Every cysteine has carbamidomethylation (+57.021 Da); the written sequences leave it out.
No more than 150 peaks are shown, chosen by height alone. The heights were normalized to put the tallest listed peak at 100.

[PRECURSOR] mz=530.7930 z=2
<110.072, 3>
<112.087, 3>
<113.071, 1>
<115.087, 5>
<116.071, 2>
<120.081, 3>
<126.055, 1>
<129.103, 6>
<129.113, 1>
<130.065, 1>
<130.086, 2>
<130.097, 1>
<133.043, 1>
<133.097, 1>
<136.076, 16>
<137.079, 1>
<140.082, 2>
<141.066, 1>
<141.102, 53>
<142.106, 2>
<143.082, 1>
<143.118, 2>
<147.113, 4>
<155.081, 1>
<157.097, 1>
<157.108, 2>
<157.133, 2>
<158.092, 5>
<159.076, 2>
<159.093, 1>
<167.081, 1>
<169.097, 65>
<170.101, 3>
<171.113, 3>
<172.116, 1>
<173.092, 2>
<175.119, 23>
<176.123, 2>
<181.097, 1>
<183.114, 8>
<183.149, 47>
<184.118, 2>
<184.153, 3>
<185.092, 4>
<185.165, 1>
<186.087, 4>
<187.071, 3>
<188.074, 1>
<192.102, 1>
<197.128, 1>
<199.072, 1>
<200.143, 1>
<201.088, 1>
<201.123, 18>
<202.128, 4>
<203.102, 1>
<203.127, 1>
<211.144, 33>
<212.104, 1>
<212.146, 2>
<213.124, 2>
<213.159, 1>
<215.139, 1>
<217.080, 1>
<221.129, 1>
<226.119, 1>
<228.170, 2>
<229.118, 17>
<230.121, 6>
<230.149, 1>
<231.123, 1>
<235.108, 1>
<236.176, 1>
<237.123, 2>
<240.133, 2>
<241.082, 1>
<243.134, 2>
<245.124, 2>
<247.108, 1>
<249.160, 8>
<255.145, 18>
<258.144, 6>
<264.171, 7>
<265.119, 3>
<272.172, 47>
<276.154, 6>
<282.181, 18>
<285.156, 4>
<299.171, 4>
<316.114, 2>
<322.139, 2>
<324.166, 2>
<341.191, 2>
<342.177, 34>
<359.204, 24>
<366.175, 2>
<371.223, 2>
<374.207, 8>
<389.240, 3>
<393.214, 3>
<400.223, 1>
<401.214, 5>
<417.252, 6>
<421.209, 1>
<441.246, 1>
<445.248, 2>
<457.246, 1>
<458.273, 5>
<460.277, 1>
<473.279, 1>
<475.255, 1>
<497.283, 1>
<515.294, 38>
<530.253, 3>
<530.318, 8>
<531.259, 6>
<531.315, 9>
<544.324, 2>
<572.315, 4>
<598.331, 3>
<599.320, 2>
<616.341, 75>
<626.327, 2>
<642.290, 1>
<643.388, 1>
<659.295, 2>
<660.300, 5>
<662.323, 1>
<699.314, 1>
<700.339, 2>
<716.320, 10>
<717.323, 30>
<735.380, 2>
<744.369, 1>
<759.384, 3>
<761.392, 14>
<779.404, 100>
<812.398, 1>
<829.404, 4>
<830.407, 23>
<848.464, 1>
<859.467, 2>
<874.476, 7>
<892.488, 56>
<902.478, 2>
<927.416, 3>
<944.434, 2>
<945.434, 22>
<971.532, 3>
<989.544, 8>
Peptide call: APLYTGVPSR
Probability: 99%
Modifications: none
Monoisotopic mass: 1059.5713 Da
Mass error: +0.1 ppm
Intensity explained: 65%
Backbone bonds with an ion: 8 of 9
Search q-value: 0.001
Order not fixed by the main ion series: P8-S9
Explained peaks:
y1: 175.12
y3: 359.20
y4: 458.27
y5: 515.29
y6: 616.34
y7: 779.40
y8: 892.49
y9: 989.54
b2: 169.10
b3: 282.18
b4: 445.25
y1-H2O: 157.11
y1-NH3: 158.09
y2-NH3: 245.12
y3-H2O: 341.19
y3-NH3: 342.18
y4-NH3: 441.25
y5-H2O: 497.28
y6-H2O: 598.33
y6-NH3: 599.32
y7-H2O: 761.39
y8-H2O: 874.48
y9-H2O: 971.53
b3-H2O: 264.17
a2: 141.10
a4: 417.25
internal GV-CO: 129.10
internal TG-H2O: 141.07
internal GV: 157.10
internal TG: 159.08
internal PS-H2O: 167.08
internal PL-CO: 183.15
internal PS: 185.09
internal VP: 197.13
internal PL: 211.14
internal YT-CO: 237.12
internal TGV-H2O: 240.13
internal YT-H2O: 247.11
internal TGV: 258.14
internal YT: 265.12
internal YTG: 322.14
internal PLY: 374.21
internal YTGV: 421.21
internal PLYT: 475.26
immonium R-NH3: 112.09
immonium R: 129.11
immonium Y: 136.08
immonium Y 13C: 137.08
a2 13C: 142.11
b2 13C: 170.10
y1 13C: 176.12
internal PL-CO 13C: 184.15
internal PL 13C: 212.15

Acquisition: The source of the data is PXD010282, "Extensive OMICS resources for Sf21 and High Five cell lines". The study's record names Spodoptera frugiperda and Trichoplusia ni. Sample conditions: strain: Sf21; material: cells; extract: tryptic peptides, high pH reversed-phase prefractionated; method: MaxQuant Andromeda peak list, HCD FTMS. The proteins were cleaved with trypsin. Processing: isotope clusters collapsed and converted to charge 1; other peaks left as measured.